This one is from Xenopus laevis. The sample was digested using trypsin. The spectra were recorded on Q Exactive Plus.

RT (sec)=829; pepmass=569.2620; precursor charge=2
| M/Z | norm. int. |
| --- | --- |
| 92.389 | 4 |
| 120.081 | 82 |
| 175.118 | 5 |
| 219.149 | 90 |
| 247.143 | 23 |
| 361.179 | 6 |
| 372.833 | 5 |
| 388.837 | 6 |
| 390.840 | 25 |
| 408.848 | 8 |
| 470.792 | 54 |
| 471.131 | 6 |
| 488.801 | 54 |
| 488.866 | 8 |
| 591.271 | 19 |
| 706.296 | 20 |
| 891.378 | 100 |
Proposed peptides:
- FVGQDTEGER, probability 0.99
Mods: none | Precursor mass error: -0.3 ppm | Share of listed intensity explained: 67% | Bond coverage: 5 of 9 | Measured neutral mass: 1136.509 Da | Residues whose order the peaks leave open: F1-V2, G3-Q4, T6-E7, G8-E9
Fragment annotation:
* 891.378 = y8
* 219.149 = a2
* 120.081 = imm(F)
* 247.143 = b2
* 706.296 = y6
* 591.271 = y5
* 361.179 = y3
* 175.118 = y1